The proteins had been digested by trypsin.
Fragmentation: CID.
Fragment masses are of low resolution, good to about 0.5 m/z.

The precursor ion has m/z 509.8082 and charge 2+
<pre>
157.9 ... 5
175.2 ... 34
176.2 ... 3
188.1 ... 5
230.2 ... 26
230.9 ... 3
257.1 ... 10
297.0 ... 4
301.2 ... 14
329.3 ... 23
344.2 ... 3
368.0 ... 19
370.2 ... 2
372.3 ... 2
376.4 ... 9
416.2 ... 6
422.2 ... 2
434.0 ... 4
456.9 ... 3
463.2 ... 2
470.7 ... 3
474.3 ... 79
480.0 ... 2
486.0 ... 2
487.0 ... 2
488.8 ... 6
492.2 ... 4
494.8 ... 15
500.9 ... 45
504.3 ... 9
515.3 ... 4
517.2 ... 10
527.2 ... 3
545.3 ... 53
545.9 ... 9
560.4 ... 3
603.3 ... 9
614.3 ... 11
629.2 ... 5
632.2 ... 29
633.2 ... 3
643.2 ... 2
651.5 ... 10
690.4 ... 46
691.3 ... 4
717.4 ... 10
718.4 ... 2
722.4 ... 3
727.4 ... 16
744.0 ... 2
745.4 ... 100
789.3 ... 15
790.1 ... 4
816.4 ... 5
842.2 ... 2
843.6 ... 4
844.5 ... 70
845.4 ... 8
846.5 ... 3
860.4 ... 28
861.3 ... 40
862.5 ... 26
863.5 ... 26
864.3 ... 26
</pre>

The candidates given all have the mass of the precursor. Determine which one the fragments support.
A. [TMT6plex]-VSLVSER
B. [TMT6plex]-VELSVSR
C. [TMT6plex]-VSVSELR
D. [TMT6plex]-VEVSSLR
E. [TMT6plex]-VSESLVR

E: [TMT6plex]-VSESLVR.

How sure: very high, 99%
Labelled peaks:
175.2 y(1)
257.1 y(2)-NH3
301.2 a(1)
329.3 b(1)
370.2 y(3)-NH3
416.2 b(2)
474.3 y(4)
500.9 prec-H2O^2+
517.2 a(3)
527.2 b(3)-H2O
545.3 b(3)
603.3 y(5)
614.3 b(4)-H2O
632.2 b(4)
633.2 b(4) isotope
690.4 y(6)
691.3 y(6) isotope
717.4 a(5)
727.4 b(5)-H2O
745.4 b(5)
844.5 b(6)
845.4 b(6) isotope